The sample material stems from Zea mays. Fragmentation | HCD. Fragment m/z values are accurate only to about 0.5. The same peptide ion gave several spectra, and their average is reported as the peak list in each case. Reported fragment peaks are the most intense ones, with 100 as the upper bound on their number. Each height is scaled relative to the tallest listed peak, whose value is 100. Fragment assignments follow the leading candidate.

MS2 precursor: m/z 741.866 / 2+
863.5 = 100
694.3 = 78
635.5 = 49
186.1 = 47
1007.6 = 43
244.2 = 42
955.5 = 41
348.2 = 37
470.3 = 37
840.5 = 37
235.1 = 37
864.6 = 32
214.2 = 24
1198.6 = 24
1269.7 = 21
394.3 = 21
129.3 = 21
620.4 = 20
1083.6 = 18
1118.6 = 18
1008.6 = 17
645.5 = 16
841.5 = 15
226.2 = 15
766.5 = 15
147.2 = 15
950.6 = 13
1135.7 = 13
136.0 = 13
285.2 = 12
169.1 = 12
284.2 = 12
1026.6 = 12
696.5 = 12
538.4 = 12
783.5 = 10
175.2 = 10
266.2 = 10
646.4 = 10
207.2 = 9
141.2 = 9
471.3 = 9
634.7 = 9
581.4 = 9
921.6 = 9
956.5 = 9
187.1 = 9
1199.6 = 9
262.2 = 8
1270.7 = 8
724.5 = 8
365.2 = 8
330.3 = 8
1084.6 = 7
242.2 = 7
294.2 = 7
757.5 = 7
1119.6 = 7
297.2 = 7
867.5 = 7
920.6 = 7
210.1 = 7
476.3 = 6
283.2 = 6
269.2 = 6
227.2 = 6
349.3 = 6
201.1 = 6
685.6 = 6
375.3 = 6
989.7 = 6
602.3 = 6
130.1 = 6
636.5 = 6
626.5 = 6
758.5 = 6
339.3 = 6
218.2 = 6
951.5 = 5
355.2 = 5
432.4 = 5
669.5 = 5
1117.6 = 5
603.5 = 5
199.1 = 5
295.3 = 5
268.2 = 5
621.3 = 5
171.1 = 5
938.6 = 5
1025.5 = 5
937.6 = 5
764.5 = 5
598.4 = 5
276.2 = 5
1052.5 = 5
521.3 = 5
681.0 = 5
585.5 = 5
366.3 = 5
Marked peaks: y1 = 147.2 | y2 = 244.2 | y4 = 470.3 | y5 = 598.4 | y6 = 669.5 | y7 = 766.5 | y8 = 863.5 | y8²⁺ = 432.4 | y9 = 950.6 | y10 = 1007.6 | y11 = 1135.7 | b2 = 235.1 | b3 = 348.2 | b4 = 476.3 | b6 = 620.4 | y2-H2O = 226.2 | y3-H2O = 355.2 | y5-NH3 = 581.4 | y10-H2O = 989.7 | y11-H2O = 1117.6 | y11-NH3 = 1118.6 | b3-H2O = 330.3 | b6-H2O = 602.3 | b9-H2O = 867.5 | a2 = 207.2 | y4 13C = 471.3 | b6 13C = 621.3 | y8 13C = 864.6 | y9 13C = 951.5 | y10 13C = 1008.6 | y11-NH3 13C = 1119.6
Best candidate: M[+15.9949]SLQGSPPAQPEPK
Estimated confidence: near certain, 99%
Modified residues: oxidation on M1
Chemical formula: C63H103N17O22S
Calculated mass: 1481.7184 Da
Matched intensity: 40%
Bonds covered: 11 of 13